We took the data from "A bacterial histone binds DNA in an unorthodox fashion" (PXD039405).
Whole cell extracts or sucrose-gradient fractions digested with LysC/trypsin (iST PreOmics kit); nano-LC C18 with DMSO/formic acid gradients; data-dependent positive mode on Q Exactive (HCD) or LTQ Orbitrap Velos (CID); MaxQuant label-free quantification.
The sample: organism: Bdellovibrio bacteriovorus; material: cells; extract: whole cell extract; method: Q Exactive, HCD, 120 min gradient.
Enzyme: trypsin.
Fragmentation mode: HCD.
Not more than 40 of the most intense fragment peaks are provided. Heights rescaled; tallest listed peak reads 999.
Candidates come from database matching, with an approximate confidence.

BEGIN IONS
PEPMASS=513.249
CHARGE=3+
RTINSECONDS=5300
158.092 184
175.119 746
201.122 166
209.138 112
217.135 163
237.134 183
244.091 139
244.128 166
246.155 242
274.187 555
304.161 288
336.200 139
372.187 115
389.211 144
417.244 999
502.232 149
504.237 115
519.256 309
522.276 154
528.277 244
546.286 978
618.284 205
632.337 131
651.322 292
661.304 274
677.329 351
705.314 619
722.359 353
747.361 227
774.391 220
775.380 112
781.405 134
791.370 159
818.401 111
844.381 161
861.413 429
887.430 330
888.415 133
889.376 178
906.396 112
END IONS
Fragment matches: 175.119 y1 | 304.161 y2 | 417.244 y3 | 546.286 y4 | 677.329 y5 | 791.370 y6 | 906.396 y7 | 705.314 y11++ | 244.128 b2 | 372.187 b3 | 519.256 b4 | 632.337 b5 | 747.361 b6 | 861.413 b7 | 158.092 y1-NH3 | 528.277 y4-H2O | 889.376 y7-NH3 | 502.232 b4-NH3 | 844.381 b7-NH3 | 244.091 int. DQ
Peptide matches:
1. KDQFLDNMELER (prob. 99%)
Mods: none
Elemental formula: C65H104N18O23S
Calculated mass: 1536.7242 Da
Cleavages seen: 11 of 11
Protein match: Elongation factor 4 (lepA, P60930)
Protein's organism: Bdellovibrio bacteriovorus
Precursor neutral mass: 1536.725 Da
Residues the ladder does not order: none